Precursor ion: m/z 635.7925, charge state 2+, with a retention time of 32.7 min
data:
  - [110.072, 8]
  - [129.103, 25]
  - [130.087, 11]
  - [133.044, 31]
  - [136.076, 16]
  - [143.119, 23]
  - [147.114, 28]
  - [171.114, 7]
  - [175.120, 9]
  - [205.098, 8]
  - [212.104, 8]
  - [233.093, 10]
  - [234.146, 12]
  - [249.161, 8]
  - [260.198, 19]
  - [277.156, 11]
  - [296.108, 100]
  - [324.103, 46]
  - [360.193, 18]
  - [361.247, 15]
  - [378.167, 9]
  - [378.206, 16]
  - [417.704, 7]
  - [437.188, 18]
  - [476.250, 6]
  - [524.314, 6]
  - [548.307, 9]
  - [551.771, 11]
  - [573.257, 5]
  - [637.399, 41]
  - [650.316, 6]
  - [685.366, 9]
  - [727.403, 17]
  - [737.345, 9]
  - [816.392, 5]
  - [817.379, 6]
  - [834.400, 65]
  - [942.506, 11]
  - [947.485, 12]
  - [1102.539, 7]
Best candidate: C(cam)YLPSSSSNGAK (99%)
Monoisotopic mass: 1269.5660 Da
Share of listed intensity explained: 60%
Observed mass: 1269.570 Da
Specificity: one end was not made by the enzyme
Order not fixed by the main ion series: C1-Y2, S8-A11
Labelled peaks:
129.103	y1-H2O
130.087	y1-NH3
133.044	a1
136.076	Y immonium
147.114	y1
249.161	internal YL-CO
277.156	internal YL
296.108	a2
324.103	b2
417.704	y9²⁺
437.188	b3
476.250	y5
650.316	y7
737.345	y8
816.392	y9-H2O
817.379	y9-NH3
834.400	y9
947.485	y10

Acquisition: Sample source (organism): Candida albicans. Recorded for this sample: material: isolated mitochondria; extract: FASP trypsin digest. Proteins were digested with trypsin. The instrument in this experiment was LTQ Orbitrap Elite; ions were fragmented by HCD.